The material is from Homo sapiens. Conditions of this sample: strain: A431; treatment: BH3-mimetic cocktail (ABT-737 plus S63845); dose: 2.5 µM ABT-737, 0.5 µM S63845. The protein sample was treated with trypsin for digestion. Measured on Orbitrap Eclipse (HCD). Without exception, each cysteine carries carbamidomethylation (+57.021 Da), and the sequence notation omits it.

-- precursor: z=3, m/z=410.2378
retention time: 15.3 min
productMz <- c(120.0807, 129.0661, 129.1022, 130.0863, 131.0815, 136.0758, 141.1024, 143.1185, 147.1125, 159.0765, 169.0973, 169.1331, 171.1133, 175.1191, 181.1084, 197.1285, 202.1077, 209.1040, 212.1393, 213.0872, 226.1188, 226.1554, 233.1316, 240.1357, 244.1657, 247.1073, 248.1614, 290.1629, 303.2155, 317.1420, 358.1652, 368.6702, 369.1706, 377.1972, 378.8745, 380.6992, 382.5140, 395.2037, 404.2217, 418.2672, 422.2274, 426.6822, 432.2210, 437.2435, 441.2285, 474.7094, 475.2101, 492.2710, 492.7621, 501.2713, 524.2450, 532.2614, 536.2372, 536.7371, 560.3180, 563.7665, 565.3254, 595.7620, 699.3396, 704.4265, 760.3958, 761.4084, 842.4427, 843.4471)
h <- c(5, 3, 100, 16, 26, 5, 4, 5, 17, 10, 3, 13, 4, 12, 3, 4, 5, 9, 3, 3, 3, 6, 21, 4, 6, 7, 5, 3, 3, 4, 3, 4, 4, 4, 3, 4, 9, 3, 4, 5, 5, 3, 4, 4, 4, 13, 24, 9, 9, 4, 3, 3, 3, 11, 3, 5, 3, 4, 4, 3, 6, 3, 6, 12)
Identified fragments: {"175.1191": "y1", "303.2155": "y2", "560.3180": "y4", "760.3958": "y6", "380.6992": "y6^2", "437.2435": "y7^2", "501.2713": "y8^2", "565.3254": "y9^2", "492.2710": "y8-H2O^2", "492.7621": "y8-NH3^2", "226.1554": "b4-H2O^2"}
Best candidate: VKQLAEEQKR
Reliability: 0.90
Modified residues: none; Formula: C52H93N17O17; Matched intensity: 12%; Cleavages seen: 7 of 9; Protein match: Large ribosomal subunit protein mL64 (GADD45GIP1, Q8TAE8); Residues: 105-114; Observed mass: 1227.692 Da